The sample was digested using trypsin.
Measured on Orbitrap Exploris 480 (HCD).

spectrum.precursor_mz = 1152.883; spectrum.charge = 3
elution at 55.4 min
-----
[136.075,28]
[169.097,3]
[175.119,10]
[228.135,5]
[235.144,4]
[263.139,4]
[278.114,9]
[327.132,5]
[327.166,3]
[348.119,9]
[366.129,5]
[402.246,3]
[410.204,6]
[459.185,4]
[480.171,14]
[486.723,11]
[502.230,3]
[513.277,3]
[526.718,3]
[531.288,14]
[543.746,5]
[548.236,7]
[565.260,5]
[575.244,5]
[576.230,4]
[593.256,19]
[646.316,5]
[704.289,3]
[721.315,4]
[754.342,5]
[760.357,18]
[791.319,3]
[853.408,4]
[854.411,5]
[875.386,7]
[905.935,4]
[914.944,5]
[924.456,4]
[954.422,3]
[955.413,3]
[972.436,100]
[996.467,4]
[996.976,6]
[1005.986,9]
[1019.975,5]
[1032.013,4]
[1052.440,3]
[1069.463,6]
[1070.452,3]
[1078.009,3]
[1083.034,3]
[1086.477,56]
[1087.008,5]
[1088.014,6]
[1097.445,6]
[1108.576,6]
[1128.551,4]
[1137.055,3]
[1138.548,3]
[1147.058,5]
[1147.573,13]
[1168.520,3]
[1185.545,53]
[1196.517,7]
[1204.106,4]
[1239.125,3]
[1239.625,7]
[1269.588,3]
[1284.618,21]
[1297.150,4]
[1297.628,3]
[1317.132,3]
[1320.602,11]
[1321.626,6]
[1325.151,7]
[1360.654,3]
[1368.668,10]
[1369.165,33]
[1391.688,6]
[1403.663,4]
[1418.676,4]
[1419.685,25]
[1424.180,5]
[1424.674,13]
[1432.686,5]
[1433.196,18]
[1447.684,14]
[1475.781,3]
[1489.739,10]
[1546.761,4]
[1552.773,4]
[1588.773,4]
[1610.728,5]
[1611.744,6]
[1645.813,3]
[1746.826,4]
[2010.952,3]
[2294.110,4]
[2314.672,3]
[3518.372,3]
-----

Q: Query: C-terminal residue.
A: R (arginine).

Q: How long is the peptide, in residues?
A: Number of residues: 31.

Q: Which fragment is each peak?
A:
- y1+, 175.12
- y3+, 402.25
- y4+, 531.29
- y5+, 646.32
- y6+, 760.36
- y7+, 875.39
- y8+, 972.44
- y8++, 486.72
- y9+, 1086.48
- y9++, 543.75
- y10+, 1185.55
- y11+, 1284.62
- y12+, 1447.68
- y13+, 1610.73
- y20++, 1147.06
- y22++, 1239.13
- y24++, 1325.15
- y25++, 1368.67
- y26++, 1432.69
- b3+, 366.13
- b4+, 480.17
- b5+, 593.26
- b6+, 721.32
- b12+, 1320.60
- b13+, 1419.69
- b20++, 1087.01
- y4-H2O+, 513.28
- y8-H2O+, 954.42
- y8-NH3+, 955.41
- y9-NH3+, 1069.46
- y10-NH3+, 1168.52
- y20-NH3++, 1138.55
- y26-NH3++, 1424.18
- b3-H2O+, 348.12
- b5-H2O+, 575.24
- b5-NH3+, 576.23
- b6-NH3+, 704.29
- b7-NH3+, 791.32
- b18-H2O++, 914.94
- b19-H2O++, 996.47
- b19-NH3++, 996.98
- b20-H2O++, 1078.01
- a5+, 565.26
- a13+, 1391.69
- PA internal, 169.10
- NL internal, 228.14
- YV-CO internal, 235.14
- YV internal, 263.14
- YN internal, 278.11
- YY internal, 327.13
- PAGT internal, 327.17
- imm. Y, 136.08
- y22++ isotope, 1239.63
- y26-NH3++ isotope, 1424.67
- y13+ isotope, 1611.74

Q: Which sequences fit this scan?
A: DSYNLQSGDALRVPAGTTYYVVNPDNDENLR
Estimated confidence: near certain, 99%

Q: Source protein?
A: Beta-conglycinin alpha' subunit (CG-1, P11827, Glycine max), residues 291 to 321; it is shared, with other genes numbering 4.

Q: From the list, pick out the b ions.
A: b3, b4, b5, b6, b12, b13 and b20.